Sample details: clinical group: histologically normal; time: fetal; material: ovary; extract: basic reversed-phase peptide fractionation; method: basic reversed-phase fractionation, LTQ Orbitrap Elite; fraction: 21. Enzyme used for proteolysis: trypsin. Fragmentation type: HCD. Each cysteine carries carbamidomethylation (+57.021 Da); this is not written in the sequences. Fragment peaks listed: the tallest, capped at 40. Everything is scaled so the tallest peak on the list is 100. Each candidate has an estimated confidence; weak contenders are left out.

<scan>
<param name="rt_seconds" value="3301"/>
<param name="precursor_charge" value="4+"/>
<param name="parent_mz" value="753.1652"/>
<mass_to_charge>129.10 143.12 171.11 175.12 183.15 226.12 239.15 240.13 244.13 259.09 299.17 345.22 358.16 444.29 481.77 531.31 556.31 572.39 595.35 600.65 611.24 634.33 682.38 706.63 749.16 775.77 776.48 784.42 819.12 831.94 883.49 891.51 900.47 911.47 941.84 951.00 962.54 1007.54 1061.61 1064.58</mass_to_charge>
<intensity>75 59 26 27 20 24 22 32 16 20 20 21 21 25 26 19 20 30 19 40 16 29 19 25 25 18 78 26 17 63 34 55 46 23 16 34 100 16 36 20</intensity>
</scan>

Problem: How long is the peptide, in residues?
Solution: Length: 28 residues.

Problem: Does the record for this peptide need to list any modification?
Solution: No, there is none to report.

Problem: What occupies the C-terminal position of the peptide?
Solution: Arginine (R)

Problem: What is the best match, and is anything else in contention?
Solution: GLQKEEVVLLTHGDSVDKVADGFKVVAR (99%)

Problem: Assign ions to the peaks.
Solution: 143.12: a2, 171.11: b2, 175.12: y1, 244.13: internal DK, 259.09: internal EE, 299.17: b3, 345.22: y3, 358.16: internal EEV, 444.29: y4, 481.77: y9^2, 531.31: y10^2, 556.31: b5, 572.39: y5, 595.35: y11^2, 600.65: y17^3, 634.33: y18^3, 775.77: y22^3, 776.48: y7, 784.42: b7, 831.94: y16^2, 883.49: b8, 891.51: y8, 900.47: y17^2, 951.00: y18^2, 962.54: y9, 1007.54: y19^2, 1061.61: y10

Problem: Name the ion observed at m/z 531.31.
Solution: At m/z 531.31 the ion is y10^2, which denotes the last 10 residues (VADGFKVVAR), charge 2+.

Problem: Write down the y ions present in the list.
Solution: y1, y3, y4, y5, y7, y8, y9, y10, y11, y16, y17, y18, y19 and y22.

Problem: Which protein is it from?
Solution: GMP synthase [glutamine-hydrolyzing] (GMPS, P49915), residues 142 to 169.

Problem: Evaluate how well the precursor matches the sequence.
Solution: Theoretical m/z 753.1646; mass error +0.7 ppm.